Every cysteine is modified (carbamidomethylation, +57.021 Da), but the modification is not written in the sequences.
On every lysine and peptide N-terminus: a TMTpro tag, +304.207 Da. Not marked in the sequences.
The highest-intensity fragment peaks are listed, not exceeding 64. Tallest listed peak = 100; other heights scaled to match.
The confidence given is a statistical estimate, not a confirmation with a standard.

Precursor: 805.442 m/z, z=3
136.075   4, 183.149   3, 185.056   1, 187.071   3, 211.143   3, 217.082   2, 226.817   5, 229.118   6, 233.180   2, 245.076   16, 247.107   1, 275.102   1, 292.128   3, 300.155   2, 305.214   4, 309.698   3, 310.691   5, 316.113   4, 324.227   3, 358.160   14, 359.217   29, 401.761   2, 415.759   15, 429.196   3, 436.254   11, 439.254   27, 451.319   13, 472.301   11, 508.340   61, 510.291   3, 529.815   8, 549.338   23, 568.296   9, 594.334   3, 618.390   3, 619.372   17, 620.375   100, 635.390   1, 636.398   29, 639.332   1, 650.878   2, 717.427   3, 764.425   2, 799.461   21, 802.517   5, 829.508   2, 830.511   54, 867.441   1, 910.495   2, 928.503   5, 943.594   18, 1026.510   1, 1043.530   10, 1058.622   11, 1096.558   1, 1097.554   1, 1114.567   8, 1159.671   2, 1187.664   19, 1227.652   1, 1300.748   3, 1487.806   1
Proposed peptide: MIAPILDEIADEYQGK
ID confidence: 99%
Also possible: nothing close
Calculated mass: 2413.3060 Da
Intensity explained: 84%
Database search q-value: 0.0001
Order not fixed by the main ion series: none
Fragment ions:
136.075: immonium Y
183.149: internal-PI-CO
187.071: internal-AD
211.143: internal-PI
217.082: internal-DE-CO
229.118: internal-LD
245.076: internal-DE
292.128: internal-YQ
300.155: internal-IAD
305.214: tag ion
316.113: internal-ADE
324.227: internal-PIL
358.160: internal-LDE
429.196: internal-DEIA
436.254: b(1)
439.254: internal-PILD
451.319: y(1)
508.340: y(2)
549.338: b(2)
568.296: internal-PILDE
618.390: y(3)-H2O
619.372: y(3)-NH3
620.375: b(3)
636.398: y(3)
717.427: b(4)
799.461: y(4)
802.517: a(5)
830.511: b(5)
910.495: y(5)-H2O
928.503: y(5)
943.594: b(6)
1026.510: y(6)-NH3
1043.530: y(6)
1058.622: b(7)
1096.558: y(7)-H2O
1097.554: y(7)-H2O 13C
1114.567: y(7)
1159.671: a(8)
1187.664: b(8)
1227.652: y(8)
1300.748: b(9)

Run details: Digested with trypsin. Instrument: Orbitrap Fusion Lumos.